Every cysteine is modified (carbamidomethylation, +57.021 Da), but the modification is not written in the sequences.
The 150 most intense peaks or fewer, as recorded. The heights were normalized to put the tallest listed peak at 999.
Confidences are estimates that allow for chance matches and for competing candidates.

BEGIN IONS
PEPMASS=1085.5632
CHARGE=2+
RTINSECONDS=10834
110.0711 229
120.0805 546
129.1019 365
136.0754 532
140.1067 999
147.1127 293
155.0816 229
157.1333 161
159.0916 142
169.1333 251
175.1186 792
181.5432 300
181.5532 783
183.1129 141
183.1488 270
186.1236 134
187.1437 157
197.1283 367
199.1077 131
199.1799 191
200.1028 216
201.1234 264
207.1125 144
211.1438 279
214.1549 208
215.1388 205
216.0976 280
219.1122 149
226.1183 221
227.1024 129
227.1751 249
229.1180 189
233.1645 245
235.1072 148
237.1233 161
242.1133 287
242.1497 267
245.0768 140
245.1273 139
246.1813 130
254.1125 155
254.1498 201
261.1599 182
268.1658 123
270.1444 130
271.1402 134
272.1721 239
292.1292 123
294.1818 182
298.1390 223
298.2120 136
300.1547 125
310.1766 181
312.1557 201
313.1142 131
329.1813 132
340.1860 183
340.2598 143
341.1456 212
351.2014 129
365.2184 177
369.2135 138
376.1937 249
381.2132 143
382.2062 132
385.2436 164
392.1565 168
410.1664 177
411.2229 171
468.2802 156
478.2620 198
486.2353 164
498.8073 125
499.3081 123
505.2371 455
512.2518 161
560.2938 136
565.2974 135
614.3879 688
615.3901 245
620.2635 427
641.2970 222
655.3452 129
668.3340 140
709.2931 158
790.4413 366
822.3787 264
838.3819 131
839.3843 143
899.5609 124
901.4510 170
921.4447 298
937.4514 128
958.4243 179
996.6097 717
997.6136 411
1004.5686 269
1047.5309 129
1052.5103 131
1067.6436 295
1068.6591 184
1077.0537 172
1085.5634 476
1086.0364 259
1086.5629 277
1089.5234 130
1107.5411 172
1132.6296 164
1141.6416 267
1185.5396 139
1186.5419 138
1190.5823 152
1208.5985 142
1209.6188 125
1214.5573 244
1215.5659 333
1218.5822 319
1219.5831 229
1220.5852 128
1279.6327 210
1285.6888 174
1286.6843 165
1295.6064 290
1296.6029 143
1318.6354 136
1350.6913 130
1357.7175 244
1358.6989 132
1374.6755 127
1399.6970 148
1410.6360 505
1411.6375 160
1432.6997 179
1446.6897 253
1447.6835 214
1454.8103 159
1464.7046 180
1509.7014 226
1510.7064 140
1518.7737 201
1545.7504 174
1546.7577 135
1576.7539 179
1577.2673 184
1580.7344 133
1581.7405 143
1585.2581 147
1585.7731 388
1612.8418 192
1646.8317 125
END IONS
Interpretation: QAASSLQQASLK(prop)LFEMAYK - 40%
Observed mass: 2169.112 Da
Annotation:
  120.0805 Imm-F
  136.0754 Imm-Y
  1085.5634 precursor 2+
  129.1019 y1-H2O
  147.1127 y1
  641.2970 y5
  200.1028 b2
  341.1456 b4-NH3
  1612.8418 y13
  310.1766 y2
  1285.6888 y10
  1077.0537 precursor-NH3 2+
  901.4510 y7
  1286.6843 y10 iso1
  512.2518 y4
  254.1125 b3-NH3
  381.2132 y3
  668.3340 b7-H2O
  271.1402 b3

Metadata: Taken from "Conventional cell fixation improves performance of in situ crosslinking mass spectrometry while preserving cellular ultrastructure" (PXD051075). The study covers Escherichia coli and Homo sapiens. Digestion of the proteins employed trypsin. The measurements used Orbitrap Eclipse as the mass spectrometer and HCD for fragmentation.